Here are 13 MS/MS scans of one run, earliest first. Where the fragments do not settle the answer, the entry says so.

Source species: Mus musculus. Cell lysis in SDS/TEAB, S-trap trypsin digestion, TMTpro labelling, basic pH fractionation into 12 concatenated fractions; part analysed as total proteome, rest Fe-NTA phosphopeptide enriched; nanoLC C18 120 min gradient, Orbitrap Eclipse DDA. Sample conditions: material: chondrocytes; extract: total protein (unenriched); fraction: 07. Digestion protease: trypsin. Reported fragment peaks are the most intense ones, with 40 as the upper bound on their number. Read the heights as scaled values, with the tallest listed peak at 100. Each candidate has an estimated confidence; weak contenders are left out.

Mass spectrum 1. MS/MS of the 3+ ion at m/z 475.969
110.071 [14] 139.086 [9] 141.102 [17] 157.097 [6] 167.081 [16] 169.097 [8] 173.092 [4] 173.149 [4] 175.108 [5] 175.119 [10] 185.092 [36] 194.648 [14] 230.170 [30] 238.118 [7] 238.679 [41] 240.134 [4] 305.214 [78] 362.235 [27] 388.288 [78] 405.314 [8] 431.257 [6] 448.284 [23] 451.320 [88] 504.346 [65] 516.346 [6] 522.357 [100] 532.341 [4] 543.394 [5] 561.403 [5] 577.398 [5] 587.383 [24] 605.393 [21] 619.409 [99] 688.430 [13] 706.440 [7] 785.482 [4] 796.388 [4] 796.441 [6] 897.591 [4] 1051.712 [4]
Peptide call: K(tmtpro)ATTTPAK(tmtpro)
Match confidence: 0.95
Intensity explained: 59%
Peak assignments:
110.071 [14][?] 139.086 [9][?] 141.102 [17][internal PA-CO] 157.097 [6][?] 167.081 [16][?] 169.097 [8][internal PA] 173.092 [4][internal AT] 173.149 [4][?] 175.108 [5][?] 175.119 [10][?] 185.092 [36][?] 194.648 [14][?] 230.170 [30][?] 238.118 [7][?] 238.679 [41][?] 240.134 [4][?] 305.214 [78][cleaved tag] 362.235 [27][?] 388.288 [78][?] 405.314 [8][a1] 431.257 [6][?] 448.284 [23][?] 451.320 [88][y1] 504.346 [65][b2] 516.346 [6][?] 522.357 [100][y2] 532.341 [4][?] 543.394 [5][?] 561.403 [5][?] 577.398 [5][a3] 587.383 [24][b3-H2O] 605.393 [21][b3] 619.409 [99][y3] 688.430 [13][b4-H2O] 706.440 [7][b4] 785.482 [4][?] 796.388 [4][?] 796.441 [6][?] 897.591 [4][?] 1051.712 [4][?]

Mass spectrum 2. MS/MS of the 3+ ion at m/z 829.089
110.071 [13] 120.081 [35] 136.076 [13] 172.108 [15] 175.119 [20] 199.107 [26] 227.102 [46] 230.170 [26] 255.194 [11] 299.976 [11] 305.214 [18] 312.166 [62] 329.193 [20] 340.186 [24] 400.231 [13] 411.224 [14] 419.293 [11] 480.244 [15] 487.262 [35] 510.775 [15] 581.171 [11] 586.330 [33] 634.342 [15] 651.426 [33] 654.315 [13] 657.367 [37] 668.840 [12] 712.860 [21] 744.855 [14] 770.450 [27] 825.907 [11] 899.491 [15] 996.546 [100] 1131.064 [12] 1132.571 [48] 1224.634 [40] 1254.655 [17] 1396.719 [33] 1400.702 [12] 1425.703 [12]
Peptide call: (tmtpro)-RAFM(ox)EEFGAEPELAVSAPGR via the M+1 peak
Match confidence: 0.99
Intensity explained: 64%
Peak assignments:
110.071 [13][?] 120.081 [35][F immonium] 136.076 [13][?] 172.108 [15][?] 175.119 [20][y1] 199.107 [26][internal EP-CO] 227.102 [46][internal EP] 230.170 [26][?] 255.194 [11][?] 299.976 [11][?] 305.214 [18][cleaved tag] 312.166 [62][y3-NH3] 329.193 [20][y3] 340.186 [24][internal PEL] 400.231 [13][y4] 411.224 [14][internal PELA] 419.293 [11][?] 480.244 [15][?] 487.262 [35][y5] 510.775 [15][?] 581.171 [11][?] 586.330 [33][y6] 634.342 [15][?] 651.426 [33][a3] 654.315 [13][?] 657.367 [37][y7] 668.840 [12][?] 712.860 [21][?] 744.855 [14][b10++] 770.450 [27][y8] 825.907 [11][?] 899.491 [15][y9] 996.546 [100][y10] 1131.064 [12][?] 1132.571 [48][?] 1224.634 [40][b8-CH4SO] 1254.655 [17][?] 1396.719 [33][?] 1400.702 [12][?] 1425.703 [12][?]

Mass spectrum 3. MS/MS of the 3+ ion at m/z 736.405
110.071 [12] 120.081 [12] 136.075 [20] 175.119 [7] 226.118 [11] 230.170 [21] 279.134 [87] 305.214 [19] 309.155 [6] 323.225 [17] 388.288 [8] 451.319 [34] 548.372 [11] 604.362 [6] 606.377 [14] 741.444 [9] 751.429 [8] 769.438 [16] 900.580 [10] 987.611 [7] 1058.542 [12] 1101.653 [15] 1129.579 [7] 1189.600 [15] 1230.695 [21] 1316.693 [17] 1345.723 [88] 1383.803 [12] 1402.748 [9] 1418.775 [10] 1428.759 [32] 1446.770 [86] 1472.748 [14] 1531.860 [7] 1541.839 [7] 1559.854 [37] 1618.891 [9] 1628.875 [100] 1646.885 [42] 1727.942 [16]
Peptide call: unknown

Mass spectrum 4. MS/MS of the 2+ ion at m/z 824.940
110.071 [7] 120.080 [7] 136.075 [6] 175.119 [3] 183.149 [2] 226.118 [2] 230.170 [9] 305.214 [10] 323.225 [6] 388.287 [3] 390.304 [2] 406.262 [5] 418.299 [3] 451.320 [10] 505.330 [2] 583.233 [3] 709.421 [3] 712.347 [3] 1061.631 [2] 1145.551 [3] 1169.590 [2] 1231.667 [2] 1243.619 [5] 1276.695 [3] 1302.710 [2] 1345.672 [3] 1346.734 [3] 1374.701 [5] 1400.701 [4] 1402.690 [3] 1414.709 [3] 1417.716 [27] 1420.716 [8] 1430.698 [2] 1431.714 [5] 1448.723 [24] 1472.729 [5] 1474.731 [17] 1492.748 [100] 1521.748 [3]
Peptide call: (tmtpro)-TVYVSVLPTTADG and a sodium ion in place of a proton (+21.982 Da), position not fixed by the fragments
Match confidence: 0.30
Peak assignments:
110.071 [7][?] 120.080 [7][?] 136.075 [6][Y immonium] 175.119 [3][?] 183.149 [2][?] 226.118 [2][?] 230.170 [9][?] 305.214 [10][cleaved tag] 323.225 [6][?] 388.287 [3][?] 390.304 [2][?] 406.262 [5][b1] 418.299 [3][?] 451.320 [10][?] 505.330 [2][b2] 583.233 [3][y6] 709.421 [3][?] 712.347 [3][?] 1061.631 [2][?] 1145.551 [3][?] 1169.590 [2][?] 1231.667 [2][?] 1243.619 [5][y12] 1276.695 [3][?] 1302.710 [2][?] 1345.672 [3][?] 1346.734 [3][?] 1374.701 [5][?] 1400.701 [4][?] 1402.690 [3][?] 1414.709 [3][?] 1417.716 [27][?] 1420.716 [8][?] 1430.698 [2][?] 1431.714 [5][?] 1448.723 [24][?] 1472.729 [5][?] 1474.731 [17][?] 1492.748 [100][?] 1521.748 [3][?]

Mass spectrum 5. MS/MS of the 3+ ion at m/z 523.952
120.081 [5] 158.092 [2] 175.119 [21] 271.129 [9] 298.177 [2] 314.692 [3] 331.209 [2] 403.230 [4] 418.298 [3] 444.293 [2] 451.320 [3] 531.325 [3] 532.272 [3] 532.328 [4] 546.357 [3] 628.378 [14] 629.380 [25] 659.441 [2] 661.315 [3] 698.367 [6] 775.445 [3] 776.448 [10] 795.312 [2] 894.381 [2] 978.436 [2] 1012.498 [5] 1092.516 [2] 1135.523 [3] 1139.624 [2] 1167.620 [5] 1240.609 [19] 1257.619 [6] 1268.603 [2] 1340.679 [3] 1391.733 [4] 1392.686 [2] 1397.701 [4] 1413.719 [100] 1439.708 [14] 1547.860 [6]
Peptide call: (tmtpro)-IQLVEEELDR + a sodium ion in place of a proton (+21.982 Da) (site open)
Match confidence: 0.90
Peak assignments:
120.081 [5][?] 158.092 [2][y1-NH3] 175.119 [21][y1] 271.129 [9][?] 298.177 [2][?] 314.692 [3][?] 331.209 [2][?] 403.230 [4][y3] 418.298 [3][b1] 444.293 [2][?] 451.320 [3][?] 531.325 [3][?] 532.272 [3][y4] 532.328 [4][?] 546.357 [3][b2] 628.378 [14][?] 629.380 [25][?] 659.441 [2][b3] 661.315 [3][y5] 698.367 [6][?] 775.445 [3][?] 776.448 [10][?] 795.312 [2][y6-NH3] 894.381 [2][y7-NH3] 978.436 [2][?] 1012.498 [5][?] 1092.516 [2][?] 1135.523 [3][y9-NH3] 1139.624 [2][a7] 1167.620 [5][b7] 1240.609 [19][?] 1257.619 [6][?] 1268.603 [2][?] 1340.679 [3][?] 1391.733 [4][?] 1392.686 [2][?] 1397.701 [4][?] 1413.719 [100][?] 1439.708 [14][?] 1547.860 [6][?]

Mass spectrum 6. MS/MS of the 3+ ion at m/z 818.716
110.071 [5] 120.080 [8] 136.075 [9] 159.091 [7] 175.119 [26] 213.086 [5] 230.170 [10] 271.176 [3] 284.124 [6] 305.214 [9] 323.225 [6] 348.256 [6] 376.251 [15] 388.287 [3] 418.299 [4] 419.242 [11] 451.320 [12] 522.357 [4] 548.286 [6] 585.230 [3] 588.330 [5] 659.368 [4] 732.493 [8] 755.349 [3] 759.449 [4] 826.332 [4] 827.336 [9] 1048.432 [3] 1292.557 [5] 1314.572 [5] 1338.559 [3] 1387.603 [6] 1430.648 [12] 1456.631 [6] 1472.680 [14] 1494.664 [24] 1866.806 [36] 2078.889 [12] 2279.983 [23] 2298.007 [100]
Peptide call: (tmtpro)-APDAWDYSQGFVNEEMIR + a sodium ion in place of a proton (+21.982 Da) (site open)
Match confidence: 0.40
Peak assignments:
110.071 [5][?] 120.080 [8][F immonium] 136.075 [9][Y immonium] 159.091 [7][W immonium] 175.119 [26][y1] 213.086 [5][internal PD] 230.170 [10][?] 271.176 [3][y2-NH3] 284.124 [6][internal PDA] 305.214 [9][cleaved tag] 323.225 [6][?] 348.256 [6][a1] 376.251 [15][b1] 388.287 [3][?] 418.299 [4][?] 419.242 [11][y3] 451.320 [12][?] 522.357 [4][?] 548.286 [6][y4] 585.230 [3][?] 588.330 [5][b3] 659.368 [4][b4] 732.493 [8][?] 755.349 [3][?] 759.449 [4][?] 826.332 [4][?] 827.336 [9][?] 1048.432 [3][?] 1292.557 [5][?] 1314.572 [5][?] 1338.559 [3][?] 1387.603 [6][?] 1430.648 [12][?] 1456.631 [6][?] 1472.680 [14][y12] 1494.664 [24][?] 1866.806 [36][y15] 2078.889 [12][y17] 2279.983 [23][?] 2298.007 [100][?]

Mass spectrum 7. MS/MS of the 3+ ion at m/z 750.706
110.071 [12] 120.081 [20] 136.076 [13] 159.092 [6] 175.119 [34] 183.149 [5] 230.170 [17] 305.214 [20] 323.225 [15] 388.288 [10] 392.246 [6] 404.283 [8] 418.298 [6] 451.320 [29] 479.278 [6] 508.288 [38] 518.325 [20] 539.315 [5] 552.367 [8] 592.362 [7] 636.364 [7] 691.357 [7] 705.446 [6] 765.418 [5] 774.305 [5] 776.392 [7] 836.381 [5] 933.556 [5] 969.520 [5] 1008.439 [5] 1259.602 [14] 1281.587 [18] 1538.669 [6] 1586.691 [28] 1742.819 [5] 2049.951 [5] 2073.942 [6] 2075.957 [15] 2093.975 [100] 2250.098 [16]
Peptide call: (tmtpro)-SFITTDVNPYYDSFVR with a sodium ion in place of a proton (+21.982 Da) (unlocalised)
Match confidence: 0.40
Peak assignments:
110.071 [12][?] 120.081 [20][F immonium] 136.076 [13][Y immonium] 159.092 [6][?] 175.119 [34][y1] 183.149 [5][?] 230.170 [17][?] 305.214 [20][cleaved tag] 323.225 [15][?] 388.288 [10][?] 392.246 [6][b1] 404.283 [8][?] 418.298 [6][?] 451.320 [29][?] 479.278 [6][?] 508.288 [38][y4] 518.325 [20][?] 539.315 [5][b2] 552.367 [8][?] 592.362 [7][?] 636.364 [7][?] 691.357 [7][?] 705.446 [6][?] 765.418 [5][?] 774.305 [5][?] 776.392 [7][?] 836.381 [5][?] 933.556 [5][?] 969.520 [5][?] 1008.439 [5][?] 1259.602 [14][y10] 1281.587 [18][?] 1538.669 [6][?] 1586.691 [28][?] 1742.819 [5][b12] 2049.951 [5][?] 2073.942 [6][?] 2075.957 [15][?] 2093.975 [100][?] 2250.098 [16][p]

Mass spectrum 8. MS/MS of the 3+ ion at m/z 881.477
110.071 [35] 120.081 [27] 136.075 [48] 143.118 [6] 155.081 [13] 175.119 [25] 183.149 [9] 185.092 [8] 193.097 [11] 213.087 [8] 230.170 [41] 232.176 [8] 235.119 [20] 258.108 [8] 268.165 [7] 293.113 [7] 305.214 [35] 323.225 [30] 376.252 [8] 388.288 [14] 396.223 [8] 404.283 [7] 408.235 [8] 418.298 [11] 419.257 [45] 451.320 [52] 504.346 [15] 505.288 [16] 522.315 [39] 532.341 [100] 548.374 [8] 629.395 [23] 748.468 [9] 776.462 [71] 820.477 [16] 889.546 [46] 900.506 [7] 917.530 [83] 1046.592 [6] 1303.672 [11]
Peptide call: (tmtpro)-NLPFLIDGYEEQPGLQPHIR via the M+2 peak
Match confidence: 0.99
Intensity explained: 76%
Peak assignments:
110.071 [35][H immonium] 120.081 [27][F immonium] 136.075 [48][Y immonium] 143.118 [6][?] 155.081 [13][internal PG] 175.119 [25][y1] 183.149 [9][?] 185.092 [8][?] 193.097 [11][?] 213.087 [8][?] 230.170 [41][?] 232.176 [8][?] 235.119 [20][internal PH] 258.108 [8][internal EQ] 268.165 [7][internal PGL] 293.113 [7][internal YE] 305.214 [35][cleaved tag] 323.225 [30][?] 376.252 [8][?] 388.288 [14][?] 396.223 [8][internal QPGL] 404.283 [7][?] 408.235 [8][y3-NH3] 418.298 [11][?] 419.257 [45][b1] 451.320 [52][?] 504.346 [15][a2] 505.288 [16][y4-NH3] 522.315 [39][y4] 532.341 [100][b2] 548.374 [8][?] 629.395 [23][b3] 748.468 [9][a4] 776.462 [71][b4] 820.477 [16][y7] 889.546 [46][b5] 900.506 [7][y8-NH3] 917.530 [83][y8] 1046.592 [6][?] 1303.672 [11][y11]

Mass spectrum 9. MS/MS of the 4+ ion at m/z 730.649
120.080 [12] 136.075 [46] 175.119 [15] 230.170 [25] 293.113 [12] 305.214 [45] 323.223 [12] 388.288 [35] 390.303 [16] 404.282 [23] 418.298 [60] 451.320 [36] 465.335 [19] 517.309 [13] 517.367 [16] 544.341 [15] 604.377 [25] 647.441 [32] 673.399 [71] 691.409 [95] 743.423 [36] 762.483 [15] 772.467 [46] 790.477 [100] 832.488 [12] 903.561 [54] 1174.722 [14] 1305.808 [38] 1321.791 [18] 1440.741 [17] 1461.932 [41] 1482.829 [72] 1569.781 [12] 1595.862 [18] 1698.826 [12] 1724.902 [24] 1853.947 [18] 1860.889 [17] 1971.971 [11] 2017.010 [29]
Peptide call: (tmtpro)-IWSVIYEENC(cam)FK(tmtpro)PQTIQR
Match confidence: 0.99
Intensity explained: 61%
Peak assignments:
120.080 [12][F immonium] 136.075 [46][Y immonium] 175.119 [15][y1] 230.170 [25][?] 293.113 [12][internal YE] 305.214 [45][cleaved tag] 323.223 [12][?] 388.288 [35][?] 390.303 [16][a1] 404.282 [23][?] 418.298 [60][b1] 451.320 [36][?] 465.335 [19][?] 517.309 [13][y4] 517.367 [16][?] 544.341 [15][?] 604.377 [25][b2] 647.441 [32][?] 673.399 [71][b3-H2O] 691.409 [95][b3] 743.423 [36][?] 762.483 [15][a4] 772.467 [46][b4-H2O] 790.477 [100][b4] 832.488 [12][?] 903.561 [54][b5] 1174.722 [14][y7] 1305.808 [38][?] 1321.791 [18][y8] 1440.741 [17][?] 1461.932 [41][?] 1482.829 [72][?] 1569.781 [12][?] 1595.862 [18][y10] 1698.826 [12][?] 1724.902 [24][y11] 1853.947 [18][y12] 1860.889 [17][?] 1971.971 [11][?] 2017.010 [29][y13]

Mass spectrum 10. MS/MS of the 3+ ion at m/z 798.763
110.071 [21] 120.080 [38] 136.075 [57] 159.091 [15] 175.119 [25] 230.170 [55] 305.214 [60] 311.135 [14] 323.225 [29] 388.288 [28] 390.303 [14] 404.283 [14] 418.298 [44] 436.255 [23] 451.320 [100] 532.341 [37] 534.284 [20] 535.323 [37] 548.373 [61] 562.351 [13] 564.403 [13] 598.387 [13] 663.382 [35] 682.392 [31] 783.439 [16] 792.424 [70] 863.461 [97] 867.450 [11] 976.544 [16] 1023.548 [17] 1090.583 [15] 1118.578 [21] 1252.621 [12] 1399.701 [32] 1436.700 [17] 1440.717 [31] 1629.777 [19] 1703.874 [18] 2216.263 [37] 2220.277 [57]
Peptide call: (tmtpro)-NDLGVGYLLLGDNDSAK(tmtpro) and a sodium ion in place of a proton (+21.982 Da), position not fixed by the fragments
Match confidence: 0.20
Alternative assignments: (tmtpro)-PANPDEIGNFIDENLK(tmtpro) (0.05)
Peak assignments (first sequence):
110.071 [21][?] 120.080 [38][?] 136.075 [57][Y immonium] 159.091 [15][?] 175.119 [25][?] 230.170 [55][?] 305.214 [60][cleaved tag] 311.135 [14][?] 323.225 [29][?] 388.288 [28][?] 390.303 [14][?] 404.283 [14][?] 418.298 [44][?] 436.255 [23][?] 451.320 [100][y1] 532.341 [37][?] 534.284 [20][b2] 535.323 [37][?] 548.373 [61][?] 562.351 [13][?] 564.403 [13][?] 598.387 [13][?] 663.382 [35][?] 682.392 [31][?] 783.439 [16][?] 792.424 [70][?] 863.461 [97][?] 867.450 [11][?] 976.544 [16][?] 1023.548 [17][b7] 1090.583 [15][?] 1118.578 [21][?] 1252.621 [12][?] 1399.701 [32][?] 1436.700 [17][?] 1440.717 [31][?] 1629.777 [19][?] 1703.874 [18][?] 2216.263 [37][?] 2220.277 [57][?]

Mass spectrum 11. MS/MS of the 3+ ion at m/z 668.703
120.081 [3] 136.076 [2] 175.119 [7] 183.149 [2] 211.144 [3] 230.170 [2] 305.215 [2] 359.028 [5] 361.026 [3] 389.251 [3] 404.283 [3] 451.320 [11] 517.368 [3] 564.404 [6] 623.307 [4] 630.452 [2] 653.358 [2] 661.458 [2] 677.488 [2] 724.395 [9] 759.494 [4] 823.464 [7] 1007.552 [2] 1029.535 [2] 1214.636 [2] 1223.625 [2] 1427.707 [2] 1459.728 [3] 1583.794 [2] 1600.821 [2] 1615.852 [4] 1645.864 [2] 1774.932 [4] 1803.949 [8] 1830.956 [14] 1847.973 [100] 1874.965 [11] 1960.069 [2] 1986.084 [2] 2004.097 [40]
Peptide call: (tmtpro)-VLLESEQFLTELTR and a sodium ion in place of a proton (+21.982 Da), position not fixed by the fragments
Match confidence: 0.40
Peak assignments:
120.081 [3][F immonium] 136.076 [2][?] 175.119 [7][y1] 183.149 [2][?] 211.144 [3][?] 230.170 [2][?] 305.215 [2][cleaved tag] 359.028 [5][?] 361.026 [3][?] 389.251 [3][y3] 404.283 [3][b1] 451.320 [11][?] 517.368 [3][b2] 564.404 [6][?] 623.307 [4][y10++] 630.452 [2][b3] 653.358 [2][?] 661.458 [2][?] 677.488 [2][?] 724.395 [9][?] 759.494 [4][b4] 823.464 [7][?] 1007.552 [2][y8] 1029.535 [2][?] 1214.636 [2][?] 1223.625 [2][?] 1427.707 [2][?] 1459.728 [3][?] 1583.794 [2][y13-NH3] 1600.821 [2][y13] 1615.852 [4][b11] 1645.864 [2][?] 1774.932 [4][?] 1803.949 [8][?] 1830.956 [14][?] 1847.973 [100][?] 1874.965 [11][?] 1960.069 [2][?] 1986.084 [2][?] 2004.097 [40][p]

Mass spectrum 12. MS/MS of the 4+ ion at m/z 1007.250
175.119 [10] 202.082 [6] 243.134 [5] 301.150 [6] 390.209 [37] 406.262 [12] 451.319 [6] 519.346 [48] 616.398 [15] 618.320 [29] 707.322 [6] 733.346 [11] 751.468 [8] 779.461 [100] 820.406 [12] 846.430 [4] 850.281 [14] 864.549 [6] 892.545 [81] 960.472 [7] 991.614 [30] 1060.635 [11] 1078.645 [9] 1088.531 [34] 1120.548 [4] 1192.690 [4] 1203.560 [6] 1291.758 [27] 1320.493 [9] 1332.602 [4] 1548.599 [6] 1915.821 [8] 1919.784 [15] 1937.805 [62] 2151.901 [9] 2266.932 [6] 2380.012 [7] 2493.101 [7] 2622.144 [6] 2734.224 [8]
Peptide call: (tmtpro)-TLPYLVSNVIELLDVDPNDQEEDGANIDLDSQR with a sodium ion in place of a proton (+21.982 Da) (unlocalised)
Match confidence: 0.90
Peak assignments:
175.119 [10][y1] 202.082 [6][internal SN] 243.134 [5][internal IE] 301.150 [6][y5-NH3++] 390.209 [37][y3] 406.262 [12][b1] 451.319 [6][?] 519.346 [48][b2] 616.398 [15][b3] 618.320 [29][y5] 707.322 [6][?] 733.346 [11][y6] 751.468 [8][a4] 779.461 [100][b4] 820.406 [12][?] 846.430 [4][y7] 850.281 [14][?] 864.549 [6][a5] 892.545 [81][b5] 960.472 [7][y8] 991.614 [30][b6] 1060.635 [11][b7-H2O] 1078.645 [9][b7] 1088.531 [34][y10] 1120.548 [4][?] 1192.690 [4][b8] 1203.560 [6][y11] 1291.758 [27][b9] 1320.493 [9][?] 1332.602 [4][y12] 1548.599 [6][?] 1915.821 [8][?] 1919.784 [15][y17-H2O] 1937.805 [62][y17] 2151.901 [9][y19] 2266.932 [6][y20] 2380.012 [7][y21] 2493.101 [7][y22] 2622.144 [6][y23] 2734.224 [8][?]

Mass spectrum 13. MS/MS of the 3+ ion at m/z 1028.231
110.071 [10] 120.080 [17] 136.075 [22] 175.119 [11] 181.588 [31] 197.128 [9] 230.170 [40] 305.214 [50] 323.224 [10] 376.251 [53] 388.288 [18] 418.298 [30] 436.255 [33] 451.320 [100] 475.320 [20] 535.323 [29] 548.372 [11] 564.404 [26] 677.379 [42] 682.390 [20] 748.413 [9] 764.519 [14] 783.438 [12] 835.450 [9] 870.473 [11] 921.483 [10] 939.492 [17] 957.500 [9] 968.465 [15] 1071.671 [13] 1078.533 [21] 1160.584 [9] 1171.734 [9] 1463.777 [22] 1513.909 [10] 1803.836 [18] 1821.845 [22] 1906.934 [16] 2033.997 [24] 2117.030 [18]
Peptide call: no reliable match